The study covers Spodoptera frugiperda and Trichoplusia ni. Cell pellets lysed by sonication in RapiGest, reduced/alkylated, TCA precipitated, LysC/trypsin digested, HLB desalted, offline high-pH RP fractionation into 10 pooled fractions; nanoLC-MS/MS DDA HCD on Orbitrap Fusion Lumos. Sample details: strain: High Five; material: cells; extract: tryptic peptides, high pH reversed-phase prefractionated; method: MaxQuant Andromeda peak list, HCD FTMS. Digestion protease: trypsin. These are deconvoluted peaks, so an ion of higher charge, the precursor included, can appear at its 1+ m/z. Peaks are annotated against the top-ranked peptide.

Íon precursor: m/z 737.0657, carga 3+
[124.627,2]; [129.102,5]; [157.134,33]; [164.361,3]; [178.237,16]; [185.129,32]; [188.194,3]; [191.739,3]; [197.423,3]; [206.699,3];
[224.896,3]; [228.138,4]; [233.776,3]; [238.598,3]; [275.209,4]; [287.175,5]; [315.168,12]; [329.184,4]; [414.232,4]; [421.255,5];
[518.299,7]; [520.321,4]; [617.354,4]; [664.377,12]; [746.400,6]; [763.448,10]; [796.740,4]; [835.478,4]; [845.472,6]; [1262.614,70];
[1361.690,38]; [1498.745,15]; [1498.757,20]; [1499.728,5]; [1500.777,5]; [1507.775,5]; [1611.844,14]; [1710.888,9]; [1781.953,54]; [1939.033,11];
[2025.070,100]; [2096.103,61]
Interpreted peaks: 275.209 y2 +KK; 518.299 y4 +NE; 617.354 y5 +V; 746.400 y6 +E; 845.472 y7 +V; 1262.614 y12; 1361.690 y13 +V; 1498.745 y14 +H; 1611.844 y15 +L; 1710.888 y16 +V; 1781.953 y17 +A; 2025.070 y20 +SGV; 2096.103 y21 +A; 185.129 b2 +LA; 329.184 b4 +SG; 129.102 y1-H2O; 414.232 y7-H2O++; 157.134 a2; 315.168 internal-ASGV; 421.255 internal-AVLH
Candidate: LASGVAVLHVGGSSEVEVNEKK
Confidence: 0.99
Competing matches: -
Elemental formula: C95H161N27O33; Intensity explained: 79%; Cleavages seen: 14 of 21; Neutral mass: 2208.175 Da; Residues whose order the peaks leave open: S3-G4, G11-E15, N19-E20